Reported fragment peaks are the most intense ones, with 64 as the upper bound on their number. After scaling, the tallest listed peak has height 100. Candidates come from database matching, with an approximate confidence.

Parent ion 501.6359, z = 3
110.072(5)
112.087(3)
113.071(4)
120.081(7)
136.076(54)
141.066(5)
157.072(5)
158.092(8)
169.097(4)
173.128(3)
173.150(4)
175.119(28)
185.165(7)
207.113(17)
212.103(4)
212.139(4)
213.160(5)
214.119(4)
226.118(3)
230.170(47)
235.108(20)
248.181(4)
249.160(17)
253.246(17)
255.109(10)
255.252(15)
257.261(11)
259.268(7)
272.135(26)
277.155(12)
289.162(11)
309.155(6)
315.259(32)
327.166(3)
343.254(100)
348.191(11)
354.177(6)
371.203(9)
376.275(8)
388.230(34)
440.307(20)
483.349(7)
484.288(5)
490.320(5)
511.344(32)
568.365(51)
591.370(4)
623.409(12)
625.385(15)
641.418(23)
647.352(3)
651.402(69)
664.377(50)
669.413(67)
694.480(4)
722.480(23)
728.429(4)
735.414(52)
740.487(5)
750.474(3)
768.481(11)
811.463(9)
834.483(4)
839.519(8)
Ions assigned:
175.119: y1 +R
289.162: y2 +N
388.230: y3 +V
664.377: y5 +YL
735.414: y6 +A
834.483: y7 +V
343.254: b1 +(tmt)-L
440.307: b2 +P
511.344: b3 +A
568.365: b4 +G
669.413: b5 +T
768.481: b6 +V
839.519: b7 +A
158.092: y1-17
272.135: y2-17
371.203: y3-17
484.288: y4-17
647.352: y5-17
651.402: b5-18
750.474: b6-18
315.259: a1
483.349: a3
641.418: a5
740.487: a6
169.097: PA internal
185.165: LV-28 internal
207.113: AY-28 internal
213.160: LV internal
214.119: VN internal
226.118: PAG internal
235.108: AY internal
249.160: YL-28 internal
277.155: YL internal
327.166: PAGT internal
348.191: AYL internal
112.087: imm R-17
136.076: imm Y
230.170: whole tag
Match: (tmt)-LPAGTVAYLVNR - 75%
Measured neutral mass: 1501.886 Da

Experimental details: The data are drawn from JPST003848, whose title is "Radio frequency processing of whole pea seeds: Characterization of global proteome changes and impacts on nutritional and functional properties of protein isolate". The sample comes from Lathyrus oleraceus subsp. oleraceus. Sample details: material: seed protein isolate. Peptides were produced with trypsin as the protease. MS instrument: Q Exactive.